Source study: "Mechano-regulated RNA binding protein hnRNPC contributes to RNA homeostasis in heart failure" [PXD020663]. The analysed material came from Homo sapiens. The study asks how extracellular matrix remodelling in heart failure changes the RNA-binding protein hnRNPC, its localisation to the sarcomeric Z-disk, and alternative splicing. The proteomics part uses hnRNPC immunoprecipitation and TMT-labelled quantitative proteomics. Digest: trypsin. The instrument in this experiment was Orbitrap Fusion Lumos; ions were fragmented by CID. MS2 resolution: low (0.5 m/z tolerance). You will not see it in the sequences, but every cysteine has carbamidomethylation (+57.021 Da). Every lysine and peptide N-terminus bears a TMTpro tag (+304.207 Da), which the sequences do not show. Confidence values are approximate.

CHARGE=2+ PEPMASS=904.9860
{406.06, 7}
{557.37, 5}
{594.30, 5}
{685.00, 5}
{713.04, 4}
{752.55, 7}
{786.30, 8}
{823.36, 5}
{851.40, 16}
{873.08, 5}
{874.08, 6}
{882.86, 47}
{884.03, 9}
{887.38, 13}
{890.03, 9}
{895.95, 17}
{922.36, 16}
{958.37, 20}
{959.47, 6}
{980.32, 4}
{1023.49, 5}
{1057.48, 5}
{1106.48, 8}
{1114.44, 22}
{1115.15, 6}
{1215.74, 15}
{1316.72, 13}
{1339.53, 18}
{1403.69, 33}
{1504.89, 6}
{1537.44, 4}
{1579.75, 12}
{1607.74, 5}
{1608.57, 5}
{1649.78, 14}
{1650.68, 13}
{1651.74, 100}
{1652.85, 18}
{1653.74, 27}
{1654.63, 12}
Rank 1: TSTTGVATTQSPTPR, probability 99%
Mods: only the fixed ones
Precursor mass error: -1.4 ppm
Explained intensity: 44%
Bond coverage: 10 of 14
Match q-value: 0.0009
Observed mass: 1807.957 Da
Order not fixed by the main ion series: T9-Q10, P12-R15
Annotation:
* 557.37 = y5
* 786.30 = y7
* 887.38 = y8
* 958.37 = y9
* 1057.48 = y10
* 1114.44 = y11
* 1215.74 = y12
* 1316.72 = y13
* 1403.69 = y14
* 406.06 = b1
* 594.30 = b3
* 752.55 = b5
* 851.40 = b6
* 922.36 = b7
* 1023.49 = b8
* 1339.53 = b11
* 1106.48 = b9-H2O
* 823.36 = a6
* 895.95 = precursor-H2O++
* 959.47 = y9 iso1